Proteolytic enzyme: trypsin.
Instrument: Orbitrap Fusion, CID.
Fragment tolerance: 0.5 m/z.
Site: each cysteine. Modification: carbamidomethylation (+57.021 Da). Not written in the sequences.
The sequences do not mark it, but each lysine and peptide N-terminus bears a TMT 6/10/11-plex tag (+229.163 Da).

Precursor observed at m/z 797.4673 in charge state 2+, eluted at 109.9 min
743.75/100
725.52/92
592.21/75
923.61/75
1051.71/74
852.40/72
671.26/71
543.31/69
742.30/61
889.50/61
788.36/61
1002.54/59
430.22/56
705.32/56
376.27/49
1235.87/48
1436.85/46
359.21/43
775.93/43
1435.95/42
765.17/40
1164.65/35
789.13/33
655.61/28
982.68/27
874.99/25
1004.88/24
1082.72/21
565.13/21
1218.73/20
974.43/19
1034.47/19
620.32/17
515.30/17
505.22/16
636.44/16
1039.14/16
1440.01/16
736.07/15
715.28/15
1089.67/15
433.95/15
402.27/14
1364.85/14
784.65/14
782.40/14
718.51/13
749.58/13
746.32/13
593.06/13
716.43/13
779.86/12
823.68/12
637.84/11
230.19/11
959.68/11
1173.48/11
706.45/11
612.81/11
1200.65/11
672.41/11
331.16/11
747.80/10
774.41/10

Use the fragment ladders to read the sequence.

A precursor at m/z 797.4673 with charge 2+ means a neutral mass of 1592.920 Da.

Take water plus a proton (19.018) as the start and read the y series from the C-terminus:
y1 376.27: +357.25 = K(+229.16)
y2 505.22: +128.95 = E
y3 592.21: +86.99 = S
y4 705.32: +113.11 = L/I
y5 852.40: +147.08 = F
y6 923.61: +71.21 = A
y7 1051.71: +128.10 = Q
y8 1164.65: +112.94 = L/I
y9 1235.87: +71.22 = A
Final y -> MH+: 358.06 = E with the terminal +229.16

The b series is read from the N-terminus and starts from a proton (1.007):
b1 359.21: +358.20 = E with the terminal +229.16
b2 430.22: +71.01 = A
b3 543.31: +113.09 = L/I
b4 671.26: +127.95 = Q
b5 742.30: +71.04 = A
b6 889.50: +147.20 = F
b7 1002.54: +113.04 = L/I
b8 1089.67: +87.13 = S
b9 1218.73: +129.06 = E
Subtracting water and the last b ion from MH+: 357.19 = K(+229.16)

Matched peptide: EAIQAFISEK. Calculated mass: 1592.918 Da. Note that the steps do not separate L from I.

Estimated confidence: 99%
Annotation: y1+ 376.27, y2+ 505.22, y3+ 592.21, y4+ 705.32, y5+ 852.40, y6+ 923.61, y7+ 1051.71, y8+ 1164.65, y9+ 1235.87, b1+ 359.21, b2+ 430.22, b3+ 543.31, b4+ 671.26, b5+ 742.30, b6+ 889.50, b7+ 1002.54, b8+ 1089.67, b9+ 1218.73, y7-NH3+ 1034.47, b9-H2O+ 1200.65, a1+ 331.16, a2+ 402.27, a3+ 515.30, parent-H2O++ 788.36, y3+ isotope 593.06, b4+ isotope 672.41, y4+ isotope 706.45